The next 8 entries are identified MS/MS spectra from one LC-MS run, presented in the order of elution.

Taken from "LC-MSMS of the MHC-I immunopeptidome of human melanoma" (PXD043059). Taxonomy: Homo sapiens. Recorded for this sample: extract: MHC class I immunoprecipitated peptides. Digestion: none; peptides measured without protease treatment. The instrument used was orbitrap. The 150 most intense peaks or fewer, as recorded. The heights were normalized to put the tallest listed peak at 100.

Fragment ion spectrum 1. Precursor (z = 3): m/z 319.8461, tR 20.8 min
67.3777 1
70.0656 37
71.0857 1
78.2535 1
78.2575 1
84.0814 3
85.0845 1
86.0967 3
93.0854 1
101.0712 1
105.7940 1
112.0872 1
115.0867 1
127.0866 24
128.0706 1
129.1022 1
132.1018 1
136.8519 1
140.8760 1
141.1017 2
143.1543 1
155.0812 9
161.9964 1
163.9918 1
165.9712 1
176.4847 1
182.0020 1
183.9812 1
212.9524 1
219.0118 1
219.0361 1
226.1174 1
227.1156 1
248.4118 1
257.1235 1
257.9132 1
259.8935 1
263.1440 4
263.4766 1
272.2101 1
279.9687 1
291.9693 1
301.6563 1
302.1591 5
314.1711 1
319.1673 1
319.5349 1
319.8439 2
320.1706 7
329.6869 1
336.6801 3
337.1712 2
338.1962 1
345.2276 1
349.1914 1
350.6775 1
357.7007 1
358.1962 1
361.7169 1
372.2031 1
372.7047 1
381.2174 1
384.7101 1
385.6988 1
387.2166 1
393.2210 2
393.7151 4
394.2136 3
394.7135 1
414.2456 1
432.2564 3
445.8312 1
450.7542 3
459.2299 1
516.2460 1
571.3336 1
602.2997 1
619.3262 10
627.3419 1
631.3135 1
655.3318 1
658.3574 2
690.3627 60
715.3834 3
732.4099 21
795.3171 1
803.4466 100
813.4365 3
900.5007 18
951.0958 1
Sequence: GPAGSRSGRL
Conf.: good
Mods: none | Mass error: +1.3 ppm | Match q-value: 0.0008 | Source protein: Threonylcarbamoyl-AMP synthase (YRDC, Q86U90)
Interpreted peaks: immonium P (70.0656) | immonium L/I (86.0967) | immonium R-NH3 (112.0872) | a2 (127.0866) | y1 (132.1018) | b2 (155.0812) | b3 (226.1174) | precursor-NH3^3+ (314.1711) | precursor^3+ (319.8439) | y6-NH3^2+ (329.6869) | y6^2+ (338.1962) | y3 (345.2276) | y7-H2O^2+ (357.7007) | y7-NH3^2+ (358.1962) | y8-H2O^2+ (393.2210) | y8-NH3^2+ (393.7151) | y8-NH3^2+ isotope (394.2136) | y8-NH3^2+ 2nd isotope (394.7135) | y4-H2O (414.2456) | y4 (432.2564) | y9^2+ (450.7542) | y5-NH3 (571.3336) | y6-NH3 (658.3574) | y7-NH3 (715.3834) | y7 (732.4099) | y8 (803.4466) | y9 (900.5007)

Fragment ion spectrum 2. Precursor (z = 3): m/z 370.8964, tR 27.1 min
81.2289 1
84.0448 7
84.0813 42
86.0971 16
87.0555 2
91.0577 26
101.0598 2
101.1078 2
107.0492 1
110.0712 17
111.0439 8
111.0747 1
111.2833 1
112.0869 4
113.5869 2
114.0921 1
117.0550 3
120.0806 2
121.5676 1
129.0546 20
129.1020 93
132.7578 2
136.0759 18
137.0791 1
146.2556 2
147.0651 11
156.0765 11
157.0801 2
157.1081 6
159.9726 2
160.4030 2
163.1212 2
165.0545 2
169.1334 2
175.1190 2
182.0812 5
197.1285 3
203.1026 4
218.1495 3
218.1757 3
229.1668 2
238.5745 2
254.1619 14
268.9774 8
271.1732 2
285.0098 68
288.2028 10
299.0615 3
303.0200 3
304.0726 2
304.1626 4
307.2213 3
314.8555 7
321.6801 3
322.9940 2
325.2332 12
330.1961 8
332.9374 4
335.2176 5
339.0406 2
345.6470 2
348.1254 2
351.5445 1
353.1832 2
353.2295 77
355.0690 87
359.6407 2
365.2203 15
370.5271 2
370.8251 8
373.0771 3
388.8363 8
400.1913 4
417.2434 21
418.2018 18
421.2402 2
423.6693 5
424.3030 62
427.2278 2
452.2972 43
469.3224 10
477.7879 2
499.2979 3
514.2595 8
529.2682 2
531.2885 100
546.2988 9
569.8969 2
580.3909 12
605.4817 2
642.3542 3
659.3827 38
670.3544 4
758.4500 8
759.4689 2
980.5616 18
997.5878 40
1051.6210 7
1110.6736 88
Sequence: RPVVKNERL
Conf.: firm
Mods: none | Mass error: +0.4 ppm | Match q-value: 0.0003 | Source protein: 3'-5' exoribonuclease HELZ2 (HELZ2, Q9BYK8)
Interpreted peaks: immonium E-H2O (84.0448) | immonium K-NH3 (84.0813) | immonium L/I (86.0971) | immonium N (87.0555) | immonium K (101.1078) | immonium R-NH3 (112.0869) | y1-H2O (114.0921) | b2 (254.1619) | y2-NH3 (271.1732) | y2 (288.2028) | y5-NH3^2+ (321.6801) | a3 (325.2332) | y5^2+ (330.1961) | b3-H2O (335.2176) | b3 (353.2295) | precursor-NH3^3+ (365.2203) | internal-NER (400.1913) | y3 (417.2434) | a4 (424.3030) | b4 (452.2972) | y8^2+ (477.7879) | y4-NH3 (514.2595) | y4 (531.2885) | b5 (580.3909) | y5-NH3 (642.3542) | y5 (659.3827) | y6 (758.4500) | precursor (1110.6736)

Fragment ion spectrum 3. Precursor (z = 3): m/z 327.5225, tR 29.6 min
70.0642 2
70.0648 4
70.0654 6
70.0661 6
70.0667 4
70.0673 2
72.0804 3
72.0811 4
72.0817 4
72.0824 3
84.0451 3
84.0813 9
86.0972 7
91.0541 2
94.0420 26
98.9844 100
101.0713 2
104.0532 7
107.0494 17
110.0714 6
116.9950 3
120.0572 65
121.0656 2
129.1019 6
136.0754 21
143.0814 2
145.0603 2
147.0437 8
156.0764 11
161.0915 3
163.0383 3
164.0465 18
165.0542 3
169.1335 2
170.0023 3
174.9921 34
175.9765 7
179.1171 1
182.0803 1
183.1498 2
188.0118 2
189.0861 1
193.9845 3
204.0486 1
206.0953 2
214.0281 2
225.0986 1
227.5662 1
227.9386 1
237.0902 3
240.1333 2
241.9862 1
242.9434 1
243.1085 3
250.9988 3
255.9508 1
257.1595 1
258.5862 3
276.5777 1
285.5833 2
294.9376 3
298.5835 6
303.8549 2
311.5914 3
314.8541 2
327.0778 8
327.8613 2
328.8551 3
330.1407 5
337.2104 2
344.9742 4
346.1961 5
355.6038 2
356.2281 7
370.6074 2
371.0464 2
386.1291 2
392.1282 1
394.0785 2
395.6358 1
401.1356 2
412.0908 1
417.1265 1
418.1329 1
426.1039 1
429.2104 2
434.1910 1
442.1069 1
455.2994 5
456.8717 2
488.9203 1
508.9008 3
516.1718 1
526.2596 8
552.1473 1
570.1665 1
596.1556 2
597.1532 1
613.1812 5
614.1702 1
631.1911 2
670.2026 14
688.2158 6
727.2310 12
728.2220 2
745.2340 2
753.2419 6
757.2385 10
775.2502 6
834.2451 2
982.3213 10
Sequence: KQVVPVSSH
Conf.: good
Mods: none | Mass error: +0.6 ppm | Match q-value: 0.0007 | Source protein: Nuclear pore membrane glycoprotein 210 (NUP210, Q8TEM1)
Interpreted peaks: immonium P (70.0648) | immonium V (72.0811) | immonium Q-NH3 (84.0451) | immonium K-NH3 (84.0813) | immonium Q (101.0713) | immonium H (110.0714) | y1 (156.0764) | y2-H2O (225.0986) | b2-NH3 (240.1333) | y2 (243.1085) | b2 (257.1595) | y3 (330.1407) | b3 (356.2281) | y4 (429.2104) | b4 (455.2994) | y5 (526.2596)

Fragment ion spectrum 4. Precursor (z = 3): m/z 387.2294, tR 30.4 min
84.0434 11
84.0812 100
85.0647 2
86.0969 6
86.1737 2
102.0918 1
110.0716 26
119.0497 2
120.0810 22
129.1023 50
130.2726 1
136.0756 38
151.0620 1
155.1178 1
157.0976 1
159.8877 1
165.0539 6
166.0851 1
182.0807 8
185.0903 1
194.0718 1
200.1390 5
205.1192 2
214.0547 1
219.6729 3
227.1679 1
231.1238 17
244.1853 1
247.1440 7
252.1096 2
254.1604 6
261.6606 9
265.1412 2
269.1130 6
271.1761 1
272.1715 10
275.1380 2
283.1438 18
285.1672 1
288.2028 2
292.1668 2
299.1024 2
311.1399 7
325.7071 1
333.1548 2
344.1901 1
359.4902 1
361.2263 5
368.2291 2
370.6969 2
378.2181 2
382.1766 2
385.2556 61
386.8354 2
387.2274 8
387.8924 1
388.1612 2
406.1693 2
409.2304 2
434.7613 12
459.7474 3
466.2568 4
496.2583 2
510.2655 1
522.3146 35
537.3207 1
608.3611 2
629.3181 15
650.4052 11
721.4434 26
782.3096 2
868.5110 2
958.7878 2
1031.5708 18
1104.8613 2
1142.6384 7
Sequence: KYFAKHPRL
Conf.: firm
Mods: none | Mass error: +0.1 ppm | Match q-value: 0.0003 | Source protein: Utrophin (UTRN, P46939)
Interpreted peaks: immonium K-NH3 (84.0812) | immonium L/I (86.0969) | immonium H (110.0716) | immonium F (120.0810) | immonium Y (136.0756) | internal-AK (200.1390) | internal-PR (254.1604) | y4^2+ (261.6606) | y2-NH3 (271.1761) | b2-NH3 (275.1380) | internal-YF-CO (283.1438) | y2 (288.2028) | b2 (292.1668) | internal-YF (311.1399) | y5^2+ (325.7071) | y6^2+ (361.2263) | y3-NH3 (368.2291) | internal-YFA (382.1766) | y3 (385.2556) | precursor^3+ (387.2274) | y7^2+ (434.7613) | b4 (510.2655) | y4 (522.3146) | y5 (650.4052) | y6 (721.4434) | y7 (868.5110) | y8 (1031.5708)

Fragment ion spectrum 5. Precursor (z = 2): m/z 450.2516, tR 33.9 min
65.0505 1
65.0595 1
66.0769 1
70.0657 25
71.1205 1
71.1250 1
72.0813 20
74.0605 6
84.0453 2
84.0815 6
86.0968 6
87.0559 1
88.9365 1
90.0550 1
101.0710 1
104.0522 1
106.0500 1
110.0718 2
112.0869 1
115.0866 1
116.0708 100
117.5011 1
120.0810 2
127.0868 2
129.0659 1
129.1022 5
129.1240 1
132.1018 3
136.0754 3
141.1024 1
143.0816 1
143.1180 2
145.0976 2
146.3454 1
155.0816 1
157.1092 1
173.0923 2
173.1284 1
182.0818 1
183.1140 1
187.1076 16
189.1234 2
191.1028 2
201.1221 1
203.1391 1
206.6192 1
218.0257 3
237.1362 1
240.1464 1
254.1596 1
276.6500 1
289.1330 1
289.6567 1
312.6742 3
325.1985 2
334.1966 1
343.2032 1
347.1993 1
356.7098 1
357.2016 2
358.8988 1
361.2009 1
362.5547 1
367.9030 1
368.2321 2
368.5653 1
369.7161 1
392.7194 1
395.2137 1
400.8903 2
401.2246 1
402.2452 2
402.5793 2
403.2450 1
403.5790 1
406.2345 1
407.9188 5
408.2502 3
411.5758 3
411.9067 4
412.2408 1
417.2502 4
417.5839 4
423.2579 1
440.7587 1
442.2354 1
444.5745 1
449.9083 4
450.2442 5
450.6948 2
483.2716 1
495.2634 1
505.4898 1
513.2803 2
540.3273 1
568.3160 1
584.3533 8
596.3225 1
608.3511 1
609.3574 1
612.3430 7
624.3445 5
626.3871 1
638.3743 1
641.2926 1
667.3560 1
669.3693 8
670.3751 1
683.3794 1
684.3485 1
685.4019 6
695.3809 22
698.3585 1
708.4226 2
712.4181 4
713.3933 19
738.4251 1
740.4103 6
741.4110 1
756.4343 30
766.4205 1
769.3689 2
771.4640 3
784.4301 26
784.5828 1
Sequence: RPASLSTAP
Conf.: good
Mods: none | Mass error: +1.6 ppm | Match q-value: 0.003 | Source protein: Centrosomal protein of 131 kDa (CEP131, Q9UPN4)
Interpreted peaks: immonium P (70.0657) | immonium T (74.0605) | immonium L/I (86.0968) | immonium R-NH3 (112.0869) | y1 (116.0708) | internal-TA-CO (145.0976) | internal-TA-H2O (155.0816) | internal-TA (173.0923) | internal-SL-CO (173.1284) | internal-SL-H2O (183.1140) | y2 (187.1076) | internal-SL (201.1221) | b4^2+ (206.6192) | b2-NH3 (237.1362) | b2 (254.1596) | b3 (325.1985) | b7^2+ (357.2016) | b8^2+ (392.7194) | a6 (584.3533) | b6 (612.3430) | a7 (685.4019) | b7-H2O (695.3809) | b7 (713.3933) | a8 (756.4343) | b8-H2O (766.4205) | b8 (784.4301)

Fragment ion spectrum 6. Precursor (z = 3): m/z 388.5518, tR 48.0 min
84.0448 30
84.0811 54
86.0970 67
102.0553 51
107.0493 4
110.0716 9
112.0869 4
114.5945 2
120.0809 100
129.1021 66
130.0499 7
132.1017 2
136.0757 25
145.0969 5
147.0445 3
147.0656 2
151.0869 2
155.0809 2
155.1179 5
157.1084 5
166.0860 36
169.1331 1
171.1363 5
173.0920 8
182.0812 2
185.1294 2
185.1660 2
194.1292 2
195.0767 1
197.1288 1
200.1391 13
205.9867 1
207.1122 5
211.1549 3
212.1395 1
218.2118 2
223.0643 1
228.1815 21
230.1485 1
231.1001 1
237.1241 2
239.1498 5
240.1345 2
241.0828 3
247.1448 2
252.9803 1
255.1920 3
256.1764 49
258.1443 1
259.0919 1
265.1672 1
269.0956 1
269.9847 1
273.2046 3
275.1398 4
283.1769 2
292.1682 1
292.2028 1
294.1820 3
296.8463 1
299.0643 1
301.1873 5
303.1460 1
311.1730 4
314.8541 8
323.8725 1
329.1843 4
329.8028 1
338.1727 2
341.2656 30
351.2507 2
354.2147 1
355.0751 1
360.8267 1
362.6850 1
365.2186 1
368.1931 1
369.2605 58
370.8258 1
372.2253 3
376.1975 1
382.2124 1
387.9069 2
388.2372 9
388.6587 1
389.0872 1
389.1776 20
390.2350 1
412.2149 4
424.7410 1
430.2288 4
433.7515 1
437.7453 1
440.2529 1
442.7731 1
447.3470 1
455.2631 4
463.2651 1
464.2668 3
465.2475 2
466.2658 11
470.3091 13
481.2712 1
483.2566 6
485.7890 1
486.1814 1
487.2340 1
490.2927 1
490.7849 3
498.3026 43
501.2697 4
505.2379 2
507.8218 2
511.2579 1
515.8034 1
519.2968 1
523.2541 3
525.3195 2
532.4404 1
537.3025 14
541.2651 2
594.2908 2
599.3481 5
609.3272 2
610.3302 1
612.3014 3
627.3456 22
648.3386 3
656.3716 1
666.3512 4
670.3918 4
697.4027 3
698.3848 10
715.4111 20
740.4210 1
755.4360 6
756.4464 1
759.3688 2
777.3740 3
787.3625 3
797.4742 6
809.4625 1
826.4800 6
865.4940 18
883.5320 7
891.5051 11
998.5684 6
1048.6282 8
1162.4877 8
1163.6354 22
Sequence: RVIEEAKTAF
Conf.: firm
Mods: none | Mass error: -0.9 ppm | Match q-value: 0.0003 | Source protein: Heme oxygenase 1 (HMOX1, P09601)
Interpreted peaks: immonium E-H2O (84.0448) | immonium K-NH3 (84.0811) | immonium L/I (86.0970) | immonium E (102.0553) | immonium R-NH3 (112.0869) | b2-NH3^2+ (120.0809) | internal-TA-CO (145.0969) | internal-TA-H2O (155.0809) | y1 (166.0860) | internal-TA (173.0920) | internal-AK (200.1391) | internal-KT-H2O (212.1395) | a2 (228.1815) | internal-KT (230.1485) | y2 (237.1241) | b2-NH3 (239.1498) | internal-EE-H2O (241.0828) | b2 (256.1764) | internal-EE (259.0919) | internal-AKT-H2O (283.1769) | internal-AKT (301.1873) | internal-EAK-H2O (311.1730) | internal-EAK (329.1843) | y3 (338.1727) | a3 (341.2656) | b3-H2O (351.2507) | b3 (369.2605) | internal-AKTA (372.2253) | internal-EAKT (430.2288) | b8-H2O^2+ (455.2631) | b8^2+ (464.2668) | y4 (466.2658) | a4 (470.3091) | b4-NH3 (481.2712) | b9-H2O^2+ (490.7849) | b4 (498.3026) | y5-H2O (519.2968) | y5 (537.3025) | a5 (599.3481) | b5 (627.3456) | y6-H2O (648.3386) | y6 (666.3512) | a6 (670.3918) | b6 (698.3848) | y7-H2O (777.3740) | b7 (826.4800) | b9 (998.5684) | precursor (1163.6354)

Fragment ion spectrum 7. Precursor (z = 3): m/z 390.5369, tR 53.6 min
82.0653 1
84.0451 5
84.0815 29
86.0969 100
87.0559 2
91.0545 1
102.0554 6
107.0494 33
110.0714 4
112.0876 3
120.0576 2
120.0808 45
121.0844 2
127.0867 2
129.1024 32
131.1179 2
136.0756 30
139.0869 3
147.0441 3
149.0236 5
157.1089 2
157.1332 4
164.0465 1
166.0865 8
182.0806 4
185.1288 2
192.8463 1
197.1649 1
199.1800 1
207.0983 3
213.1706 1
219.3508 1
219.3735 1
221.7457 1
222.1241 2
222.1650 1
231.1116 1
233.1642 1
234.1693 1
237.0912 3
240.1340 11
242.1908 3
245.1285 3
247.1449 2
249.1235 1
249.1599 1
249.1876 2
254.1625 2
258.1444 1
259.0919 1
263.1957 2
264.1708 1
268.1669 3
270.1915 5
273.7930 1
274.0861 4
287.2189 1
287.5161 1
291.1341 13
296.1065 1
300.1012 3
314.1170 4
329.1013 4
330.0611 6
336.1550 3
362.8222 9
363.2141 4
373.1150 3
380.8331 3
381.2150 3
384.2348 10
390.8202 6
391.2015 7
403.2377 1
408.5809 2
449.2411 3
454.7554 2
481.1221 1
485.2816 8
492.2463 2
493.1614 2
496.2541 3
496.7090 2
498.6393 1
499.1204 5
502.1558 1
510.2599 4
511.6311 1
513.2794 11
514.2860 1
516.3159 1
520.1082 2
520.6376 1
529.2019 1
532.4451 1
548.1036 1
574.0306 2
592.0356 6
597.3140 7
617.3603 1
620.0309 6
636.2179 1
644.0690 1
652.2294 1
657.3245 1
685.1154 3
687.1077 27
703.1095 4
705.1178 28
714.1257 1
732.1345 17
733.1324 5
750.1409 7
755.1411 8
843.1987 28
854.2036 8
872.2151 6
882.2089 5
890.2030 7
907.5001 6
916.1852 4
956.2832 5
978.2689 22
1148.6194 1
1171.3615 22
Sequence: RINEFEKSF
Conf.: firm
Mods: none | Mass error: +1.0 ppm | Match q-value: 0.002 | Source protein: Protein prune homolog 2 (PRUNE2, Q8WUY3)
Interpreted peaks: immonium E-H2O (84.0451) | immonium K-NH3 (84.0815) | immonium L/I (86.0969) | immonium N (87.0559) | immonium E (102.0554) | immonium R-NH3 (112.0876) | immonium F (120.0808) | immonium F isotope (121.0844) | b2-NH3^2+ (127.0867) | y1 (166.0865) | b2 (270.1915) | y3 (381.2150) | b3 (384.2348) | a4 (485.2816) | y4-H2O (492.2463) | b4-NH3 (496.2541) | y4 (510.2599) | b4 (513.2794) | b4 isotope (514.2860) | y5 (657.3245)

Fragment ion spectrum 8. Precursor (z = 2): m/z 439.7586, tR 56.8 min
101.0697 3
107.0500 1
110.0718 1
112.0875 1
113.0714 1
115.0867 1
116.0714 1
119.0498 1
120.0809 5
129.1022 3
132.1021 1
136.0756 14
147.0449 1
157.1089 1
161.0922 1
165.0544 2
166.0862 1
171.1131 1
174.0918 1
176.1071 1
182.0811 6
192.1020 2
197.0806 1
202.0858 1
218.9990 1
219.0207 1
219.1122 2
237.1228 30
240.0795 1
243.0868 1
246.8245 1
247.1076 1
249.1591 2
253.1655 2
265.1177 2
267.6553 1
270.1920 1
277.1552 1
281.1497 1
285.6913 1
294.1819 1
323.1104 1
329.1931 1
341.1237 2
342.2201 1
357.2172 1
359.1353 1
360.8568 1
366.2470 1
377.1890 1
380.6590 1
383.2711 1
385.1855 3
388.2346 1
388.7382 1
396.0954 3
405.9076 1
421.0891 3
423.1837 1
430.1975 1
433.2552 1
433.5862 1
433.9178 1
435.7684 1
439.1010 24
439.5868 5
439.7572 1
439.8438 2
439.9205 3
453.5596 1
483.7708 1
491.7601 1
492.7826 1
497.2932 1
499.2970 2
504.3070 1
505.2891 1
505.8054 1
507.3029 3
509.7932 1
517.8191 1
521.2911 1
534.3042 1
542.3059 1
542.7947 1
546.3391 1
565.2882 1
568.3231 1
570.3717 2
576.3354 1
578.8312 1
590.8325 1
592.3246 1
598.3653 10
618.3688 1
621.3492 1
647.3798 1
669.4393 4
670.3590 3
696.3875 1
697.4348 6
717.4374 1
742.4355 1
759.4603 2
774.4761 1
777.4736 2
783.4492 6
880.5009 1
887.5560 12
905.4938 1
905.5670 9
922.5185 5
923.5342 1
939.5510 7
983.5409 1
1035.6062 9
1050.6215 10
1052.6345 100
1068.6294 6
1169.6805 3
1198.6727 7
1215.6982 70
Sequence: TARGIVVY
Conf.: good
Next best: DRKVVVY (speculative)
Mods: none | Mass error: +0.6 ppm | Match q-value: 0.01 | Source protein: Sodium/potassium-transporting ATPase subunit alpha-1 (ATP1A1, P05023)
Interpreted peaks for the leading candidate: immonium R-NH3 (112.0875) | immonium Y (136.0756) | y1 (182.0811) | y2 (281.1497) | b3 (329.1931) | precursor^2+ (439.7572) | b5 (499.2970) | a6 (570.3717) | b6 (598.3653) | a7 (669.4393) | b7 (697.4348)
Looks chimeric with: TYIRLYGRKF (3+, m/z 439.59): y1 (166.0862) | b2 (265.1177) | y2 (294.1819) | y4 (507.3029) | b4 (534.3042) | y6 (783.4492) | y7 (939.5510) | y8 (1052.6345) | y9 (1215.6982)